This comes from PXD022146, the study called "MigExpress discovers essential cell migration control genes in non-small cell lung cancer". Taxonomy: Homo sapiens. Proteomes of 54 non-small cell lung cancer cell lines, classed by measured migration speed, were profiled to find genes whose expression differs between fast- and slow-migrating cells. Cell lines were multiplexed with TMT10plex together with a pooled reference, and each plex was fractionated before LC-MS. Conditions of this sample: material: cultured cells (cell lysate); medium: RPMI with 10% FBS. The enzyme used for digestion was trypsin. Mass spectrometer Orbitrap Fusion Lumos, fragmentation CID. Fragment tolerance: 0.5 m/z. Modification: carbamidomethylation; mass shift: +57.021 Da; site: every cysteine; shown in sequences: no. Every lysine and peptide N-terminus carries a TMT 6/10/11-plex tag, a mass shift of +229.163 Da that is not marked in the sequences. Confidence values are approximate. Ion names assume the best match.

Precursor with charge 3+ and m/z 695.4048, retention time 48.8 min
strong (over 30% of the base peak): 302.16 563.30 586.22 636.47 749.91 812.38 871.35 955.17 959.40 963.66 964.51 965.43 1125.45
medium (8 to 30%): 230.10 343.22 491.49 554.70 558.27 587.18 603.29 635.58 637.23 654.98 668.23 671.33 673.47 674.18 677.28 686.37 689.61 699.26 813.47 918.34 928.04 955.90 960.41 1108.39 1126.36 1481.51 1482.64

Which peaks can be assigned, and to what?
302.16 y3++, 343.22 b1+, 554.70 y7-NH3++ or y7-H2O++, 558.27 a3+, 563.30 y7++, 586.22 b3+, 587.18 b3+ isotope, 603.29 y3+, 636.47 y8++, 671.33 a4+, 689.61 precursor-H2O+++, 699.26 b4+, 749.91 y10++, 812.38 b5+, 813.47 b5+ isotope, 871.35 y12++, 955.17 b12++, 959.40 b6+, 960.41 b6+ isotope, 1125.45 y7+, 1126.36 y7+ isotope, 1481.51 b10+, 1482.64 b10+ isotope

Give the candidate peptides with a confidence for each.
LNEILFPFYDAKR
Reliability: 99%
Not ruled out: none

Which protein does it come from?
1-phosphatidylinositol 4,5-bisphosphate phosphodiesterase beta-4 (PLCB4, Q15147), residues 255 to 267.